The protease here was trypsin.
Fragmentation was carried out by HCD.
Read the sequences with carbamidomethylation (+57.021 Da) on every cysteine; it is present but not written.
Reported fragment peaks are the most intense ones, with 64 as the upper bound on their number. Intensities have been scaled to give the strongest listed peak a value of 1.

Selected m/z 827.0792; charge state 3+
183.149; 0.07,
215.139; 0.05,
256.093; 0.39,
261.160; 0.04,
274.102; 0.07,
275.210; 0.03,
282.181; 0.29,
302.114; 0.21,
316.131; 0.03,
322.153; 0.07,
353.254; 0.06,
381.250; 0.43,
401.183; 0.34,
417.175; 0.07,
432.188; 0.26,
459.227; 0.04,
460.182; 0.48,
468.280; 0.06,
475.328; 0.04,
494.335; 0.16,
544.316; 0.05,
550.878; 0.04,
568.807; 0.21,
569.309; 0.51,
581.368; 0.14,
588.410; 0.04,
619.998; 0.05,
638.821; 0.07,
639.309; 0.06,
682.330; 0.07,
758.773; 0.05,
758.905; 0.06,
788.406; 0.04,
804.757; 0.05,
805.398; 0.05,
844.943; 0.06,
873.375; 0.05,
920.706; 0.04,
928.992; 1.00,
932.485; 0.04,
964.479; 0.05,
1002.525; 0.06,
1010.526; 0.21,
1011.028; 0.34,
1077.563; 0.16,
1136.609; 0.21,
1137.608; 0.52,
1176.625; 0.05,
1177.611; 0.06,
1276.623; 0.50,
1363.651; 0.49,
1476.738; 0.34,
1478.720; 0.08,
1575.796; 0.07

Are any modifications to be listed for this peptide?
Yes. Modification list: carbamylation on the N-terminus.

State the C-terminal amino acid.
Lysine, symbol K.

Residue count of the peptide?
A total of 21 residues.

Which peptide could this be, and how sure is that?
[+43.0058]-TEWYPALVISPSCNDDITVKK
Confidence in the match: confident, 99%

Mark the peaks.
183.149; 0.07 ?,
215.139; 0.05 internal-IT,
256.093; 0.39 b2-H2O,
261.160; 0.04 ?,
274.102; 0.07 b2,
275.210; 0.03 y2,
282.181; 0.29 internal-PAL,
302.114; 0.21 ?,
316.131; 0.03 internal-EW,
322.153; 0.07 ?,
353.254; 0.06 ?,
381.250; 0.43 internal-PALV,
401.183; 0.34 ?,
417.175; 0.07 ?,
432.188; 0.26 a3,
459.227; 0.04 ?,
460.182; 0.48 b3,
468.280; 0.06 ?,
475.328; 0.04 y4,
494.335; 0.16 internal-PALVI,
544.316; 0.05 ?,
550.878; 0.04 ?,
568.807; 0.21 ?,
569.309; 0.51 ?,
581.368; 0.14 internal-PALVIS,
588.410; 0.04 y5,
619.998; 0.05 ?,
638.821; 0.07 y11^2,
639.309; 0.06 ?,
682.330; 0.07 y12^2,
758.773; 0.05 ?,
758.905; 0.06 ?,
788.406; 0.04 y14^2,
804.757; 0.05 ?,
805.398; 0.05 ?,
844.943; 0.06 y15^2,
873.375; 0.05 ?,
920.706; 0.04 ?,
928.992; 1.00 y17^2,
932.485; 0.04 ?,
964.479; 0.05 ?,
1002.525; 0.06 ?,
1010.526; 0.21 y18^2,
1011.028; 0.34 y18^2 M+1,
1077.563; 0.16 ?,
1136.609; 0.21 ?,
1137.608; 0.52 ?,
1176.625; 0.05 ?,
1177.611; 0.06 ?,
1276.623; 0.50 y11,
1363.651; 0.49 y12,
1476.738; 0.34 y13,
1478.720; 0.08 ?,
1575.796; 0.07 y14

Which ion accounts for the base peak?
You are looking at y17^2 at m/z 928.992, which corresponds to the last 17 residues (PALVISPSCNDDITVKK), charge 2+.

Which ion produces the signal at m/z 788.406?
m/z 788.406 corresponds to y14^2, i.e. the last 14 residues (VISPSCNDDITVKK), charge 2+.

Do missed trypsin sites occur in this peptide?
Yes; the enzyme missed 1, after K20.